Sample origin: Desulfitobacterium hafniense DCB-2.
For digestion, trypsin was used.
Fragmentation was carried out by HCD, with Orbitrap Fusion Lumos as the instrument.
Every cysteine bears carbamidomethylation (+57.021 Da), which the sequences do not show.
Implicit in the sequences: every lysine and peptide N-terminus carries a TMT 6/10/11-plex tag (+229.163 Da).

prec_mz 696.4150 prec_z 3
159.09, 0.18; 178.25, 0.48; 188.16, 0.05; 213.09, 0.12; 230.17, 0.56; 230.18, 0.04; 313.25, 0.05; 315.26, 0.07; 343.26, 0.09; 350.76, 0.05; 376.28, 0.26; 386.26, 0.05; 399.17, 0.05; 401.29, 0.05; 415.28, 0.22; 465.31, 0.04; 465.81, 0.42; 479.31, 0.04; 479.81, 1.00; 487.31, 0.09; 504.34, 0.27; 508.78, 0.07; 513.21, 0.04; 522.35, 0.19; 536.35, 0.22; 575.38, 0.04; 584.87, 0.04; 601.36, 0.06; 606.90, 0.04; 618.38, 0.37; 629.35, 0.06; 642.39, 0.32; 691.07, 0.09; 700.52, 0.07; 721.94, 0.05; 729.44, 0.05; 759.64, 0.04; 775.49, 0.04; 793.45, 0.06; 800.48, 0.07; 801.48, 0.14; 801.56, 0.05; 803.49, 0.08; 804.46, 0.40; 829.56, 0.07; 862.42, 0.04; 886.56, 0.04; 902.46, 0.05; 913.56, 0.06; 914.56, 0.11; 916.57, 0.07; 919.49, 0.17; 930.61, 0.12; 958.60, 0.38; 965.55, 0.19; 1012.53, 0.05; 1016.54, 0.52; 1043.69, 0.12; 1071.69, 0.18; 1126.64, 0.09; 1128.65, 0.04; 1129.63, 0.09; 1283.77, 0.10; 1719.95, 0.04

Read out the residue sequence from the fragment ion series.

The precursor sits at m/z 696.4150 with charge 3+, so the neutral mass is 2086.223 Da.

y ladder, read from the C-terminal end, beginning with water plus a proton (19.018):
y1 376.28: +357.26 = K(+229.16)
y2 504.34: +128.06 = Q
y3 618.38: +114.04 = N
y4 804.46: +186.08 = W
y5 919.49: +115.03 = D
y6 1016.54: +97.05 = P
y7 1129.63: +113.09 = L/I
What remains between the final y ion and the whole peptide (MH+)? 957.60 = a gap, left open

The b-ion series, read from the N-terminus, with a start of 1.007 (one proton):
b1 343.26: +342.25 = L/I with the terminal +229.16
b2 700.52: +357.26 = K(+229.16)
b3 829.56: +129.04 = E
b4 958.60: +129.04 = E
b5 1071.69: +113.09 = L/I
b7 1283.77: +212.08 = possibly D + P (order not shown)

Match: LKEEIPDWNQK, calculated mass 2086.203 Da. Caveat: nothing in these steps tells L from I.

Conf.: firm, 99%
Identified fragments:
m/z 159.09: imm W
m/z 213.09: internal PD
m/z 230.17: intact tag
m/z 315.26: a(1)
m/z 343.26: b(1)
m/z 350.76: b(2)(2+)
m/z 376.28: y(1)
m/z 399.17: internal PDW
m/z 415.28: b(3)(2+)
m/z 479.81: b(4)(2+)
m/z 487.31: y(2)-NH3
m/z 504.34: y(2)
m/z 508.78: y(6)(2+)
m/z 513.21: internal PDWN
m/z 536.35: b(5)(2+)
m/z 584.87: b(6)(2+)
m/z 601.36: y(3)-NH3
m/z 618.38: y(3)
m/z 642.39: b(7)(2+)
m/z 700.52: b(2)
m/z 729.44: internal KEEI
m/z 801.56: a(3)
m/z 804.46: y(4)
m/z 829.56: b(3)
m/z 902.46: y(5)-NH3
m/z 919.49: y(5)
m/z 930.61: a(4)
m/z 958.60: b(4)
m/z 1016.54: y(6)
m/z 1043.69: a(5)
m/z 1071.69: b(5)
m/z 1129.63: y(7)
m/z 1283.77: b(7)